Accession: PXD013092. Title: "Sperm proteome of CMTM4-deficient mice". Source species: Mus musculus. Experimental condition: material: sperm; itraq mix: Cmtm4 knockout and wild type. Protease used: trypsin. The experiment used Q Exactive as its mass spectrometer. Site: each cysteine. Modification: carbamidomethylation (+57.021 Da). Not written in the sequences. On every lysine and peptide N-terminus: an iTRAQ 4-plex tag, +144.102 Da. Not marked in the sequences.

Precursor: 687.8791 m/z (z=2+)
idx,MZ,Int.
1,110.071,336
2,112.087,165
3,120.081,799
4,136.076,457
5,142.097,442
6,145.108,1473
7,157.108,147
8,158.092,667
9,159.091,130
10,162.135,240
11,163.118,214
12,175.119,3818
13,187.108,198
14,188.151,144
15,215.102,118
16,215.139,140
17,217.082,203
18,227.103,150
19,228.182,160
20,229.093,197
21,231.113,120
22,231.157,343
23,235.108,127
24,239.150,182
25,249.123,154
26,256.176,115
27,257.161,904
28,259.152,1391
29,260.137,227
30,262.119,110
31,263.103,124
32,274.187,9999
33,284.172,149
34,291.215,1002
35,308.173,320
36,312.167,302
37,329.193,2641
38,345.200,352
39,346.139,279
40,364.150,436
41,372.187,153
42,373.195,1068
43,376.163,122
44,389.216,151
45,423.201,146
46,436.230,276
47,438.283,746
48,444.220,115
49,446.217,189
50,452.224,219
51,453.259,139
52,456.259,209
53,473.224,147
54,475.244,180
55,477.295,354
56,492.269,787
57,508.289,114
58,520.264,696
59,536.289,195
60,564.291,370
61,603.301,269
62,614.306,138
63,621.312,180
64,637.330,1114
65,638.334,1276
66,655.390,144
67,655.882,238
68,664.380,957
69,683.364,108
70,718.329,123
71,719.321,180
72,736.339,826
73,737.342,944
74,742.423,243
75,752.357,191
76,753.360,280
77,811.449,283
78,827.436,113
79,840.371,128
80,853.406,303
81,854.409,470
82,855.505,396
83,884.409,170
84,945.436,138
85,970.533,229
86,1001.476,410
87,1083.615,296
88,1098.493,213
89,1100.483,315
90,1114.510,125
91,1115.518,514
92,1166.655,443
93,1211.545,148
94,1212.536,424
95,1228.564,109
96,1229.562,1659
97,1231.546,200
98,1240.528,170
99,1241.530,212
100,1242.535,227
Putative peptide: M[Oxidation]IDLSGNPVLR, fairly confident, 85%
Calculated mass: 1373.7459 Da | Error: -1.6 ppm | Bond coverage: 6 of 10 | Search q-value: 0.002 | Protein's organism: Mus musculus | Measured neutral mass: 1373.744 Da | Residues whose order the peaks leave open: G6-L10
Assignments: 175.119 = y1, 145.108 = tag ion, 158.092 = y1-NH3, 855.505 = y8, 1083.615 = y10, 742.423 = y7, 655.882 = p-CH4SO++, 970.533 = y9, 456.259 = b3-CH4SO, 112.087 = Imm-R-NH3, 157.108 = y1-H2O, 655.390 = y6, 827.436 = b7-CH4SO